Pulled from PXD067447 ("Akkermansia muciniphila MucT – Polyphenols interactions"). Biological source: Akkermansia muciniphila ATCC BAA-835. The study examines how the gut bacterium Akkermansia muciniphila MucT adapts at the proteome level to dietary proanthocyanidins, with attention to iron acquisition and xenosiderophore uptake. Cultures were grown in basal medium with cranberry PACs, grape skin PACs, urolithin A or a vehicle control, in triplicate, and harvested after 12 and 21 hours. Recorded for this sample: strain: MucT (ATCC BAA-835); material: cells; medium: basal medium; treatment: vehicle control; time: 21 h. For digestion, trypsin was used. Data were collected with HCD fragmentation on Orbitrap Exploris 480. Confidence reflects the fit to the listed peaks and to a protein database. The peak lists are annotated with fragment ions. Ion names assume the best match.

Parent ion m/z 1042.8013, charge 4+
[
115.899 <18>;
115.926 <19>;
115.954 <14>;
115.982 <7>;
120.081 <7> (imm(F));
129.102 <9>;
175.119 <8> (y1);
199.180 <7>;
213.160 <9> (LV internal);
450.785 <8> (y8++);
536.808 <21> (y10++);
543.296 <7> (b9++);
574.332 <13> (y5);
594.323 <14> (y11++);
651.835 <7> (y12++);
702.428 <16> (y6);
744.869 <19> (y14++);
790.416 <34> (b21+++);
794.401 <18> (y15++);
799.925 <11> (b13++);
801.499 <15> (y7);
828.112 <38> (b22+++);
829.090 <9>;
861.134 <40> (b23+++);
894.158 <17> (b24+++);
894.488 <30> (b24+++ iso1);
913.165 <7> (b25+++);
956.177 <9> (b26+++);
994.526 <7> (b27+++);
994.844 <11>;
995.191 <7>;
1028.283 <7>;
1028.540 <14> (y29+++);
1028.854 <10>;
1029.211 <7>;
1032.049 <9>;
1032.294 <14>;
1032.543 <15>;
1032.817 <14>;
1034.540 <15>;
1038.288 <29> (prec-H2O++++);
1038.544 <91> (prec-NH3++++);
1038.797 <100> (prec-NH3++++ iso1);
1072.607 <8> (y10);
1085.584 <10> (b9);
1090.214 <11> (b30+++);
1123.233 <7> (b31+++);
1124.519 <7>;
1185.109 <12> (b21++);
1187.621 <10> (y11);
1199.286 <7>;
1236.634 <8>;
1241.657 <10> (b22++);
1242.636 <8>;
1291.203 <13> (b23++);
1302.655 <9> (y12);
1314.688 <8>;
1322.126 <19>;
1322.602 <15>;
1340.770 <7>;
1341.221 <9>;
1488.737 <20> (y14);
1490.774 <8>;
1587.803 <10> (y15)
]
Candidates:
1. TVNFVRRPDELRDELTALGADLVVGEDDGDVVKNTLAR - 90%
Calculated monoisotopic mass: 4167.1560 Da
Explained intensity: 71%
Cleavages seen: 15 of 37
From protein: enoyl-[acyl-carrier-protein] reductase (Amuc_1190, B2URD0)